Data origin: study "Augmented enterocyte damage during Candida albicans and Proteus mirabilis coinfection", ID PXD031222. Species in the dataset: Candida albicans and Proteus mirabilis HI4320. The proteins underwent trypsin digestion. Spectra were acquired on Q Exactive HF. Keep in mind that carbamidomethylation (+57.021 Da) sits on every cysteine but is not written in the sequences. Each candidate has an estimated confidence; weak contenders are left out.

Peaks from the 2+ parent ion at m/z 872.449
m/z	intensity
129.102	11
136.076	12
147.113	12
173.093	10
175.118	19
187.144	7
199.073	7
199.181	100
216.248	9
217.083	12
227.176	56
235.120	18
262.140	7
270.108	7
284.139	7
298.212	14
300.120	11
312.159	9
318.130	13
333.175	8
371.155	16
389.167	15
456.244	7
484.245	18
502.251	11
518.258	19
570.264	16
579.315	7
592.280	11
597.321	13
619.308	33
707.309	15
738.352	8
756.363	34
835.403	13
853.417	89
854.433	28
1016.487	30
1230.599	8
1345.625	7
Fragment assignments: 129.10: y1-H2O+, 136.08: immonium Y, 147.11: y1+, 173.09: AT internal, 199.07: TD-H2O internal, 199.18: a2+, 217.08: TD internal, 227.18: b2+, 235.12: PH internal, 262.14: y2+, 298.21: b3+, 300.12: TDT-H2O internal, 318.13: TDT internal, 333.18: y3+, 389.17: ATDT internal, 518.26: y5+, 592.28: PHTGQA internal, 597.32: b6-H2O+, 619.31: y6+, 738.35: y7-H2O+, 756.36: y7+, 835.40: y8-H2O+, 853.42: y8+, 1016.49: y9+, 1230.60: y11+, 1345.63: y12+
ID: LIATDTIYPHTGQADK, 0.99
Molecular formula: C77H122N20O26 | Monoisotopic mass: 1742.8839 Da | Organism: Proteus mirabilis